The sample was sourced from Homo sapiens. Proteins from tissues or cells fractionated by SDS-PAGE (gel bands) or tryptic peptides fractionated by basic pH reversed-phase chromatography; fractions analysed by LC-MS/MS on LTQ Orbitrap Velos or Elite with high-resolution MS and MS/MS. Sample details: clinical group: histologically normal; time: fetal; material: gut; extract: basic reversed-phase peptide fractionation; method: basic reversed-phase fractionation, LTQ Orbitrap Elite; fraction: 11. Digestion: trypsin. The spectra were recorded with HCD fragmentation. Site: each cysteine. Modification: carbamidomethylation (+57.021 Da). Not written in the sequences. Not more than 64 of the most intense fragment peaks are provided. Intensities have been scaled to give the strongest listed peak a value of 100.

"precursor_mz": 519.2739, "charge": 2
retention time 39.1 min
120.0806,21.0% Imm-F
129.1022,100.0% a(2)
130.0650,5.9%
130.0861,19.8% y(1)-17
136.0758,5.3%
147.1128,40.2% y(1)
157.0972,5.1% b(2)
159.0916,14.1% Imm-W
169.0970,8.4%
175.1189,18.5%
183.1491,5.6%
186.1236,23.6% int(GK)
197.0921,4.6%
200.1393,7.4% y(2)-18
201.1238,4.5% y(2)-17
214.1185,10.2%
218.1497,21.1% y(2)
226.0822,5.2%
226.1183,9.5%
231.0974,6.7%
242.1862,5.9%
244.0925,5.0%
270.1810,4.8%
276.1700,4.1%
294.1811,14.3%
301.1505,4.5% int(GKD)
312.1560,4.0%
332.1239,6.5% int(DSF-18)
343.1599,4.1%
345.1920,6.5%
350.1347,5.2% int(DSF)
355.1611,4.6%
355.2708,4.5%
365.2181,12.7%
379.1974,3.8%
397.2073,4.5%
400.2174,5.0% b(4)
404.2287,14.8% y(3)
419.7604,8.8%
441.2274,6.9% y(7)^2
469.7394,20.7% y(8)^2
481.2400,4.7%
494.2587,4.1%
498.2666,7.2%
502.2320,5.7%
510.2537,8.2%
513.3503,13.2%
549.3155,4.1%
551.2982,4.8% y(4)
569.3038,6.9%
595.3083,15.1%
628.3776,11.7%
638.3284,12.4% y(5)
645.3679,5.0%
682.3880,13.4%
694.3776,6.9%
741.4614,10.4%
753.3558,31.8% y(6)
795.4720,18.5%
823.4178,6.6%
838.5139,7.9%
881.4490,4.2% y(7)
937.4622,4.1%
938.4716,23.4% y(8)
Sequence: VGKDSFWAK [confident, 99%]
Molecular formula: C49H72N12O13
Matched intensity: 55%
Bond coverage: 8 of 8
Source protein: Drebrin-like protein (DBNL, Q9UJU6)
Position in protein: 174-182
Observed mass: 1036.533 Da
Order not fixed by the main ion series: none